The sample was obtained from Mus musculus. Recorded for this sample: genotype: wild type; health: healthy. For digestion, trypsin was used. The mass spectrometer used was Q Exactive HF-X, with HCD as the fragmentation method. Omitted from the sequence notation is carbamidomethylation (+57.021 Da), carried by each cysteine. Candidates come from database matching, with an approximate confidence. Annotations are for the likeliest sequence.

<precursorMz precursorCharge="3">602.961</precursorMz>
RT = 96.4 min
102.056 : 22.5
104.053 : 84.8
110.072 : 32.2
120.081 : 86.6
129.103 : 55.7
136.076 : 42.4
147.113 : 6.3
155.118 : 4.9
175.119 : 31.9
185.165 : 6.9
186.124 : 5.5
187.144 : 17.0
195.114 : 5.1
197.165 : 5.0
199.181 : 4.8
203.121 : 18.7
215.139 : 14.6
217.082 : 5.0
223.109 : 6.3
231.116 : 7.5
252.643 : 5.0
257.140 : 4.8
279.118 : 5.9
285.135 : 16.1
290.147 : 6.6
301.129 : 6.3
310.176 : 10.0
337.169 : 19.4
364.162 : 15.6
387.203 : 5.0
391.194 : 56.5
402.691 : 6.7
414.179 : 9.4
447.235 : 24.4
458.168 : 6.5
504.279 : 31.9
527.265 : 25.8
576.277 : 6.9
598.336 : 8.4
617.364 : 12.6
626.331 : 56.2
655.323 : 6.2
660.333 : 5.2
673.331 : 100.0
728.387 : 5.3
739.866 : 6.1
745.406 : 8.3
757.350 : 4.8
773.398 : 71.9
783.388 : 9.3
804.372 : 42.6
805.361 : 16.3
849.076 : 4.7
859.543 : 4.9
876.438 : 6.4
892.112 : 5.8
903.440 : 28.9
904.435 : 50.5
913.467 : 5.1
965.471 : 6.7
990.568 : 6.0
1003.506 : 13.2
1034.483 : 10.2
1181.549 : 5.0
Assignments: 147.113 y1 +K, 310.176 y2 +Y, 447.235 y3 +H, 576.277 y4 +E, 673.331 y5 +P, 337.169 y5^2, 804.372 y6 +M, 402.691 y6^2, 903.440 y7 +V, 1034.483 y8 +M, 1181.549 y9 +F, 285.135 b2 +HF, 414.179 b3 +E, 527.265 b4 +L, 626.331 b5 +V, 773.398 b6 +F, 387.203 b6^2, 904.435 b7 +M, 1003.506 b8 +V, 129.103 y1-H2O, 655.323 y5-H2O, 257.140 a2, 598.336 a5, 745.406 a6, 203.121 int(MV-CO), 231.116 int(MV), 279.118 int(FM), 301.129 int(HY), 364.162 int(PEH), 102.056 immonium E, 104.053 immonium M, 110.072 immonium H, 120.081 immonium F, 136.076 immonium Y
Sequence: HFELVFMVMPEHYK (almost certain, 99%)
Formula: C86H123N19O20S2
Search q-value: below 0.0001
Observed mass: 1805.861 Da